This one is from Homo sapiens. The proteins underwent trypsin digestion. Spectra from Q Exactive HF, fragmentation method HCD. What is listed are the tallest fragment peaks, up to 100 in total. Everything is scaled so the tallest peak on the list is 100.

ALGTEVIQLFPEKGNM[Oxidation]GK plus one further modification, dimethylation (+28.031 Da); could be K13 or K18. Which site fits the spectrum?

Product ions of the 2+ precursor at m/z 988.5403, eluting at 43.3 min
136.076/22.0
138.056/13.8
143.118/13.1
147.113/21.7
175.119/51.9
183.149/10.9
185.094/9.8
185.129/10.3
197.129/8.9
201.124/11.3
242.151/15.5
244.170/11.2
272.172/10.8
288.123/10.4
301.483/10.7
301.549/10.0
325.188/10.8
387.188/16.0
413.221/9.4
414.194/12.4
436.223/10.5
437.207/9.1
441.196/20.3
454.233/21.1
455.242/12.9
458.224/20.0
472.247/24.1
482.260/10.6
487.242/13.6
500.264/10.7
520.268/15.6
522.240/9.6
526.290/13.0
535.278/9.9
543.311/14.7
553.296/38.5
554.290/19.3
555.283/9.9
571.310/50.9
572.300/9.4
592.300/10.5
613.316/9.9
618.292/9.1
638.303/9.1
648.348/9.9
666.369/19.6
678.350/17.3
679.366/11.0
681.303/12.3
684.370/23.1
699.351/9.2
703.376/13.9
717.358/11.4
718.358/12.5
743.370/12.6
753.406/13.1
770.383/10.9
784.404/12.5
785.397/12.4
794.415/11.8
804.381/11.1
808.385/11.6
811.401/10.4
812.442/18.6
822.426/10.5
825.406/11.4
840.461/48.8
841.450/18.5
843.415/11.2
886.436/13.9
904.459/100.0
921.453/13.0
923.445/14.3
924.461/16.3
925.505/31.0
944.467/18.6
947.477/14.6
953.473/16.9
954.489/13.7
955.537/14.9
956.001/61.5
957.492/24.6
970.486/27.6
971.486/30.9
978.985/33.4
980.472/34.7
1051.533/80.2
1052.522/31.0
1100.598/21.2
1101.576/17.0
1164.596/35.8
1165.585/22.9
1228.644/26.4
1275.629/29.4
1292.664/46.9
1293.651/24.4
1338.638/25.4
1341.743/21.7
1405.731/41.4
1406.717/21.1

It is K13, and not K18, that fits y1 at 147.113 and y5 at 522.240. The peptide is ALGTEVIQLFPEK[Dimethyl]GNM[Oxidation]GK; the site is K13.

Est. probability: 0.90
Interpreted peaks: y1 at 147.113; b2 at 185.129; b3 at 242.151; b4-H2O at 325.188; internal GTEV at 387.188; b5-H2O at 454.233; b5 at 472.247; y5 at 522.240; a6 at 543.311; b6-H2O at 553.296; b6 at 571.310; y6 at 678.350; y12++ at 703.376; b8 at 812.442; y8-CH4SO at 840.461; y8-H2O at 886.436; y8 at 904.459; y9 at 1051.533; y10 at 1164.596; y11-NH3 at 1275.629; y11 at 1292.664; y12 at 1405.731